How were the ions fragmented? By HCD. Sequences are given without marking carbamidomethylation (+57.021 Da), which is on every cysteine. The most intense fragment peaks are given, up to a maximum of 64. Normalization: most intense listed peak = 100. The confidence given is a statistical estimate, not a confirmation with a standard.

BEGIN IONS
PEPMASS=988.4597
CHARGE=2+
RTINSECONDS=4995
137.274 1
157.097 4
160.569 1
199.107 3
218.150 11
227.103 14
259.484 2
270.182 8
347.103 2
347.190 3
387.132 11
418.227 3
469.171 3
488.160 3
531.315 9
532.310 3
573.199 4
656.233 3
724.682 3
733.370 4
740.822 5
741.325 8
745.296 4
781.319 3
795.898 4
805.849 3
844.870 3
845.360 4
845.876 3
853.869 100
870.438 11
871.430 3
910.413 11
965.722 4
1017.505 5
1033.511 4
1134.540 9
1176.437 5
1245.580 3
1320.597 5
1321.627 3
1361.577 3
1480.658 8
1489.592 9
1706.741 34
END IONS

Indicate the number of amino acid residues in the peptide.
Number of residues: 18.

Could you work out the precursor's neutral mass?
The m/z less the proton mass (1.00728), all multiplied by 2, is 1974.905 Da.

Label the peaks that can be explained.
218.150 (y2 +AK); 347.190 (y3 +E); 418.227 (y4 +A); 531.315 (y5 +L); 733.370 (y7 +SD); 870.438 (y8 +H); 1033.511 (y9 +Y); 1134.540 (y10 +T); 1320.597 (y12 +GE); 1480.658 (y13 +C); 740.822 (y13++); 1706.741 (y15 +PE); 853.869 (y15++); 910.413 (y16++ +I); 157.097 (b2 +GV); 270.182 (b3 +I); 1245.580 (y11-H2O); 844.870 (y15-H2O++); 845.360 (y15-NH3++); 199.107 (int(PE-CO)); 227.103 (int(PE)); 347.103 (int(ECG)); 387.132 (int(PEC)); 573.199 (int(PECGE)); 741.325 (y13++ iso1)

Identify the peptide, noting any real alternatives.
1) GVIPECGETYHSDLAEAK	99%

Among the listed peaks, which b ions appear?
b2 and b3.

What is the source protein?
Ras GTPase-activating-like protein IQGAP1 (IQGAP1, P46940), residues 655 to 672.